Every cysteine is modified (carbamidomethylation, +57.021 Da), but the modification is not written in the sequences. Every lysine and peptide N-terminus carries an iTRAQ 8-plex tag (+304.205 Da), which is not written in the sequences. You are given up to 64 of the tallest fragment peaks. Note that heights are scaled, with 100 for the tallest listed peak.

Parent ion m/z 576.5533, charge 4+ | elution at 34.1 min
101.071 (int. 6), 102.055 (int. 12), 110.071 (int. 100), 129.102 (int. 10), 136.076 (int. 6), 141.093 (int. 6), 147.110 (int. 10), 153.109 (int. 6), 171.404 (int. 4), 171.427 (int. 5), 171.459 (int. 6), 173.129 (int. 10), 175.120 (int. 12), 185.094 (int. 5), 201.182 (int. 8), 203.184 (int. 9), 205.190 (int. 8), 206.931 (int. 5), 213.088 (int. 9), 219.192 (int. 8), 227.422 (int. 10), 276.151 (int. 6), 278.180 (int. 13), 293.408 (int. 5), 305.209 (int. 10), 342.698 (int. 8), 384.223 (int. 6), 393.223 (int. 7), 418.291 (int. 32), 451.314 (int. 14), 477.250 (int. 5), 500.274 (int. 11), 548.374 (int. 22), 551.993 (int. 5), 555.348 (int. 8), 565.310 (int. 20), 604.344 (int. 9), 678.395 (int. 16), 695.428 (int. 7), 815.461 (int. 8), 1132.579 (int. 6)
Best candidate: LHETVDATSETHIYQVR (99%)
Formula: C93[13C]7H159N28[15N]O33
Calculated mass: 2302.1860 Da
Error: -0.8 ppm
Matched intensity: 57%
Cleavages seen: 10 of 16
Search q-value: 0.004
Order not fixed by the main ion series: V5-D6, A7-T8, S9-T11, Y14-V16
Identified fragments: 101.071 = imm. Q | 102.055 = imm. E | 110.071 = imm. H | 136.076 = imm. Y | 175.120 = y1 | 278.180 = b2²⁺ | 342.698 = b3²⁺ | 384.223 = b4-H2O²⁺ | 393.223 = b4²⁺ | 418.291 = b1 | 500.274 = b6²⁺ | 555.348 = b2 | 565.310 = y4 | 678.395 = y5 | 815.461 = y6 | 1132.579 = y9

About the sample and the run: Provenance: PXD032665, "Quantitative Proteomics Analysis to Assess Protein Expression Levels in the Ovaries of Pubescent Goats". The material is from Capra hircus. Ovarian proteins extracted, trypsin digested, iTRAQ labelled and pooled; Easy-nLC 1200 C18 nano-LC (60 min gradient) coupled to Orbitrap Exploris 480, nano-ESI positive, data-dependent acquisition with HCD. Experimental condition: strain: Anhui white goat; material: ovary; itraq mix: prepubertal and pubertal ovaries. Cleaved with trypsin.